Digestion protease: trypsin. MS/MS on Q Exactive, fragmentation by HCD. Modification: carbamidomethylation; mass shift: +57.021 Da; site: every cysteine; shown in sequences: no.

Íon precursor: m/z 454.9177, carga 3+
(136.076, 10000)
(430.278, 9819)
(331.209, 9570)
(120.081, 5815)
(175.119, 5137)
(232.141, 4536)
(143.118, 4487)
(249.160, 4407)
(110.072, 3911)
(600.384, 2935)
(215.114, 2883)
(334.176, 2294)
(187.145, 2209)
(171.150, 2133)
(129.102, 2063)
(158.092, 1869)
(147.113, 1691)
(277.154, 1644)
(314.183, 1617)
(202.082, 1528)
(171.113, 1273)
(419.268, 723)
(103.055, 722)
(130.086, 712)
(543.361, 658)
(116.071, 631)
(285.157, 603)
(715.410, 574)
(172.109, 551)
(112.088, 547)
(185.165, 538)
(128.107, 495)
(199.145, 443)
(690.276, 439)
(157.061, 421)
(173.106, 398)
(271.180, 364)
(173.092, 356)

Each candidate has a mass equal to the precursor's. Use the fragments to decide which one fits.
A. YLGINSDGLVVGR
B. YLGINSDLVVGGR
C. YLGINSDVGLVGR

The answer is A.

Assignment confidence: 99%
Labelled peaks:
immonium R-NH3 112.088
immonium Y 136.076
int LG-CO 143.118
y_1-NH3 158.092
int LG 171.113
int VV-CO 171.150
y_1 175.119
int VV 199.145
int NS 202.082
y_2-NH3 215.114
y_2 232.141
a_2 249.160
b_2 277.154
int GIN 285.157
y_3-NH3 314.183
y_3 331.209
b_3 334.176
y_4 430.278
y_5 543.361
y_6 600.384
y_7 715.410